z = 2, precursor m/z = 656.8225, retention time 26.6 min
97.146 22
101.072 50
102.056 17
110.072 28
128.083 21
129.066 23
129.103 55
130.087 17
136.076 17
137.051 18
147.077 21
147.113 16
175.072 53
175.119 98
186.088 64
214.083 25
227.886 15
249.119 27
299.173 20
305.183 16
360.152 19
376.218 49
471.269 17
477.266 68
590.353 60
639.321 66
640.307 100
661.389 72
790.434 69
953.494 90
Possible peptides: {"SSGQYEAITASAK": "99%"}
Modifications: none | Calculated mass: 1311.6307 Da | Explained intensity: 63% | Taxon: Paracoccus denitrificans | Measured neutral mass: 1311.630 Da
Fragment matches:
101.07	imm(Q)
102.06	imm(E)
129.10	y1-H2O+
130.09	y1-NH3+
136.08	imm(Y)
147.08	a2+
147.11	y1+
175.07	b2+
186.09	internal GQ
214.08	b3-H2O+
305.18	y3+
360.15	b4+
376.22	y4+
477.27	y5+
590.35	y6+
661.39	y7+
790.43	y8+
953.49	y9+

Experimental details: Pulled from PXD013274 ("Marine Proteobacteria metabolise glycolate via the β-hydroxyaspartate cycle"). The specimen is from Paracoccus denitrificans PD1222. The sample: strain: PD1222; material: cells; time: mid-exponential phase; extract: SDS lysate, tryptic peptides (SP3). The digesting enzyme was trypsin. Analysis was carried out on Q Exactive.